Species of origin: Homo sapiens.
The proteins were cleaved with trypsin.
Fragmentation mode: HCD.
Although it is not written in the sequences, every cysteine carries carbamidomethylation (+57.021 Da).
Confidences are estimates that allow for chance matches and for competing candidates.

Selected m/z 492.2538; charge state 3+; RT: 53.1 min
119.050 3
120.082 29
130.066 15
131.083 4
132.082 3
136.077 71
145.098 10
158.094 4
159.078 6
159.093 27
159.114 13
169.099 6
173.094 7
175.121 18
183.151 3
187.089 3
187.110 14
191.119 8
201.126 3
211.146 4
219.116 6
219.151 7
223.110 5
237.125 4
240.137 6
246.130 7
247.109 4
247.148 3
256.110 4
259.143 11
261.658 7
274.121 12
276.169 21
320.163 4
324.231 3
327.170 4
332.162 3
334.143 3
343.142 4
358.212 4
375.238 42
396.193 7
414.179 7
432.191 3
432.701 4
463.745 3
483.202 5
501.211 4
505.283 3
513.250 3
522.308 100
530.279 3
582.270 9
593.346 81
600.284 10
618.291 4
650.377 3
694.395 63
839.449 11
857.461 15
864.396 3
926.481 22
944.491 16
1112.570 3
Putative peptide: VSASWSYTAFVTR 0.99
Mods: none; Calculated mass: 1473.7252 Da; Precursor error: +9.7 ppm; From protein: RCC1 domain-containing protein 1 (RCCD1, A6NED2); Protein positions: 44-56; Taxon: Homo sapiens; Residues the ladder does not order: V1-S2, A3-W5
Annotated peaks: 522.308 [y(4)], 593.346 [y(5)], 136.077 [imm Y], 694.395 [y(6)], 375.238 [y(3)], 120.082 [imm F], 159.093 [imm W], 926.481 [y(8)-H2O], 276.169 [y(2)], 175.121 [y(1)], 944.491 [y(8)], 857.461 [y(7)], 187.110 [b(2)], 159.114 [a(2)], 274.121 [int(SW)], 259.143 [y(2)-NH3], 839.449 [y(7)-H2O], 600.284 [b(6)-H2O], 145.098 [int(TA-CO)], 191.119 [int(AF-CO)], 173.094 [int(TA)], 219.151 [int(FV-CO)], 261.658 [y(4)^2+], 159.078 [int(SA)], 240.137 [b(3)-H2O], 169.099 [b(2)-H2O], 219.116 [int(AF)], 256.110 [int(SW-H2O)], 131.083 [int(SA-CO)], 618.291 [b(6)], 320.163 [int(TAF)], 327.170 [b(4)-H2O], 358.212 [y(3)-NH3], 158.094 [y(1)-NH3], 864.396 [b(8)-H2O], 432.191 [int(SASW)], 505.283 [y(4)-NH3], 1112.570 [y(9)-H2O], 463.745 [y(8)-H2O^2+], 247.148 [int(FV)], 201.126 [int(VT)], 513.250 [b(5)-H2O]